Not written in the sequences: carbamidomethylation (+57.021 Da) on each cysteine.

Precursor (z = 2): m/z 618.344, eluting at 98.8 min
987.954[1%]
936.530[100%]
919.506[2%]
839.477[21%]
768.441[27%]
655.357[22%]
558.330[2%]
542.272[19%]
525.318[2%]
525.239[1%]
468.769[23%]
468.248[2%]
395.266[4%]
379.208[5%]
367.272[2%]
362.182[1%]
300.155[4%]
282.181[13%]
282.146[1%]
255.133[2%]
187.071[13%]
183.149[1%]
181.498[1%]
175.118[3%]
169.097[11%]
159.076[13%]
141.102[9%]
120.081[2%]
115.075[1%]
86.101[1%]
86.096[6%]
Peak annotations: 936.53 -> y8+, 768.44 -> y6+, 468.77 -> y8++, 655.36 -> y5+, 839.48 -> y7+, 542.27 -> y4+, 159.08 -> a2+, 282.18 -> internal ALP, 187.07 -> b2+, 169.10 -> internal PA, 141.10 -> internal PA-CO, 86.10 -> immonium L/I, 379.21 -> y3+, 300.16 -> b3+, 395.27 -> internal LPAL, 175.12 -> y1+, 919.51 -> y8-NH3+, 468.25 -> b5+, 558.33 -> internal PALLY, 120.08 -> immonium F, 362.18 -> y3-NH3+, 282.15 -> b3-H2O+
Match: DALPALLYGFR (0.99)
Mods: none; Formula: C59H90N14O15; Calculated mass: 1234.6710 Da; Matched intensity: 96%; Observed mass: 1234.673 Da; Order not fixed by the main ion series: D1-A2, G9-F10

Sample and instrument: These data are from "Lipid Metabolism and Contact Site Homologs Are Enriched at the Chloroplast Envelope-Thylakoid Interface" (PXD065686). The analysed material came from Lathyrus oleraceus. The study asks how lipids move from the chloroplast envelope to the thylakoid membrane, testing for direct membrane contacts. Pea chloroplast membranes were split into inner envelope and thylakoid fractions and then separated on continuous sucrose gradients. Serial gradient fractions were profiled by proteomics to find proteins enriched in an intermediate-density membrane population. Enzymatic digestion was performed using trypsin. The experiment used Orbitrap Eclipse as its mass spectrometer.